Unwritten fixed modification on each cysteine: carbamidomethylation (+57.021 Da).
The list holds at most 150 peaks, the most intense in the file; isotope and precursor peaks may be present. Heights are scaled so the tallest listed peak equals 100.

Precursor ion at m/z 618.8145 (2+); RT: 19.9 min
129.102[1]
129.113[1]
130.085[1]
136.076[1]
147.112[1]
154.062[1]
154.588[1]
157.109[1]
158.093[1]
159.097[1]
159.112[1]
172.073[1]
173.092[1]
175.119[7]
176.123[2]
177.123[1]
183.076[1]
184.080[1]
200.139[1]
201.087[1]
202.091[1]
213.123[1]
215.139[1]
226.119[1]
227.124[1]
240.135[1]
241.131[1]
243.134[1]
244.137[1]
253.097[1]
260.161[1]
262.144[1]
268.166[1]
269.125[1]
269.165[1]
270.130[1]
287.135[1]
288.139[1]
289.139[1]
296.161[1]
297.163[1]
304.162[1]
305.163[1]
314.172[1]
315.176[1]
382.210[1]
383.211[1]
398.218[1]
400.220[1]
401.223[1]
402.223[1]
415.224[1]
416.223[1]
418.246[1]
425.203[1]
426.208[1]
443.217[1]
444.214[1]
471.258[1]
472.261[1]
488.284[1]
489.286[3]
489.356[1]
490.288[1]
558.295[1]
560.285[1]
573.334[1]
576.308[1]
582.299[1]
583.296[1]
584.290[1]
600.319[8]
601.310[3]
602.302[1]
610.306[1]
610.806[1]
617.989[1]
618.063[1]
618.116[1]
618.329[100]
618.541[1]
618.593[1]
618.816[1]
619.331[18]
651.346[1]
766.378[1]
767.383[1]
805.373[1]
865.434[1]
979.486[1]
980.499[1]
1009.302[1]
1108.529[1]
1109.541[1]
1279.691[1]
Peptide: KENVDEYLAR - very strong
Modified residues: none | Elemental formula: C53H85N15O19 | Error: -0.1 ppm | Explained intensity: 8% | Bonds covered: 6 of 9 | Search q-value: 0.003 | Measured neutral mass: 1235.614 Da | Stretches of unproven order: E6-A9
Peak identities:
immonium R	129.11
immonium Y	136.08
y1-H2O	157.11
y1-NH3	158.09
y1-NH3 iso1	159.10
y1	175.12
y1 iso1	176.12
b2-H2O	240.14
b4	471.26
parent-NH3(2+)	610.31
parent-NH3(2+) iso1	610.81
parent(2+)	618.82
y5	651.35
y6	766.38
y6 iso1	767.38
y7	865.43
y8	979.49
y9	1108.53
y9 iso1	1109.54

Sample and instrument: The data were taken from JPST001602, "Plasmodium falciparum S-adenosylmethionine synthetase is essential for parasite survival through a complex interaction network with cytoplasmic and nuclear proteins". Sample details: organism: Plasmodium falciparum; strain: NF54; extract: streptavidin pull-down of biotinylated proteins; method: nanoLC-MS/MS Orbitrap Exploris 480 DDA positive mode. Protease for the digest: trypsin. Fragmented using HCD.